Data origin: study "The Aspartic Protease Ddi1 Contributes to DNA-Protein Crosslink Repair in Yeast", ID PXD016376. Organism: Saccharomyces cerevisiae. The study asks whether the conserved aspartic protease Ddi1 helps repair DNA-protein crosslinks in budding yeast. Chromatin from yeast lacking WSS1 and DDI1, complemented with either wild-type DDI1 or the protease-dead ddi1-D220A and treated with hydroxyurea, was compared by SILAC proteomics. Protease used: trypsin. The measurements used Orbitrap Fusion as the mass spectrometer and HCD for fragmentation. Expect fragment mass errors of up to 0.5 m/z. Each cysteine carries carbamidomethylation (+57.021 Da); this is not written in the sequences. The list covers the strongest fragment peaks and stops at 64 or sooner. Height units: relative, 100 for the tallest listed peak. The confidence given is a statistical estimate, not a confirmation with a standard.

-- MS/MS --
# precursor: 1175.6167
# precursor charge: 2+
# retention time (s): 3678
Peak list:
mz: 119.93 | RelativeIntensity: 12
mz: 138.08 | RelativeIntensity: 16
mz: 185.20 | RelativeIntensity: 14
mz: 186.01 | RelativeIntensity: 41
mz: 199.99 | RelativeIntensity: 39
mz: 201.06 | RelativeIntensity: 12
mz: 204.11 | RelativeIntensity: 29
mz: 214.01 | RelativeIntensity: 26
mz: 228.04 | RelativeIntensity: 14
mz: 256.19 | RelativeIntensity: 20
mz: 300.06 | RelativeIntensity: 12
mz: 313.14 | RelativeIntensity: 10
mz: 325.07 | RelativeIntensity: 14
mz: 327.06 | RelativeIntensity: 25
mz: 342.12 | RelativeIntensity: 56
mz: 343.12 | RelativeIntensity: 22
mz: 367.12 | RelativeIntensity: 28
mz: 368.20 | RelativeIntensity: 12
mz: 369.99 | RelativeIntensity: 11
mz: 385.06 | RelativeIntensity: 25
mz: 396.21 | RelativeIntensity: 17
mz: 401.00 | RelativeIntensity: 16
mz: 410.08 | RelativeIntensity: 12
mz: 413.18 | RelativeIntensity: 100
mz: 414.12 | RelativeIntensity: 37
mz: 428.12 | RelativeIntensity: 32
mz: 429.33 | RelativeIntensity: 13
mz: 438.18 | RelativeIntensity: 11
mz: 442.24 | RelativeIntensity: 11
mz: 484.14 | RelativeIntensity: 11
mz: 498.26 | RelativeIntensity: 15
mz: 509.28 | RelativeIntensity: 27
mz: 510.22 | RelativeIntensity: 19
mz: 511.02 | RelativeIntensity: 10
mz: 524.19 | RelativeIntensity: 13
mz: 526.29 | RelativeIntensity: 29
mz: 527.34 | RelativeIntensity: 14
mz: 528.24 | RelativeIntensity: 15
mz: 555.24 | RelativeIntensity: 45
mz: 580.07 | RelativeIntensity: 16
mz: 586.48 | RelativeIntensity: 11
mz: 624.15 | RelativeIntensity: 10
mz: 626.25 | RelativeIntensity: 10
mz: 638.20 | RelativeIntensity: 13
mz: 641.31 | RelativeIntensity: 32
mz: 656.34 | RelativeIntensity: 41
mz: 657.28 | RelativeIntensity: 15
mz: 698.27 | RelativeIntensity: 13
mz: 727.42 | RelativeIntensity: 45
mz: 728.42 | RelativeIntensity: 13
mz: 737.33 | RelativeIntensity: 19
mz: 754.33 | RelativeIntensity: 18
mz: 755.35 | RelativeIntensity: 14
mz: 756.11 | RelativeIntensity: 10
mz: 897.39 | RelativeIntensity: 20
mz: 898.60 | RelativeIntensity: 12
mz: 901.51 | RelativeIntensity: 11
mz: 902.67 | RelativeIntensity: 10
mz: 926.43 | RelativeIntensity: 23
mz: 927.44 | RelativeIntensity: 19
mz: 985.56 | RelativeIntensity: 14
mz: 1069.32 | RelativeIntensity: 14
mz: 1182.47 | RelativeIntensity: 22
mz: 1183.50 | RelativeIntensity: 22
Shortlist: {"NVQAIDLGDIEPTSAVATGIETK[Label:13C(6)15N(2)]": 0.99}
Elemental formula: C94[13C]6H168N24[15N]2O38 | Theoretical neutral mass: 2349.2155 Da | Precursor error: +1.4 ppm | Explained intensity: 56% | Species: Saccharomyces cerevisiae
Identified fragments: b4 413.18, b3 342.12, y7 727.42, y5 555.24, a2 186.01, y6 656.34, b4 13C 414.12, b6 641.31, b5 526.29, b5-NH3 509.28, b2 214.01, y3 or a4 385.06, b9 926.43, y12 1182.47, y9 897.39, y2 256.19, b7-NH3 737.33, b7 754.33, b4-NH3 396.21, y1-NH3 138.08, y4 498.26, y6 13C 657.28, b3-NH3 325.07, b5 13C 527.34, y21²⁺ 1069.32, y7 13C 728.42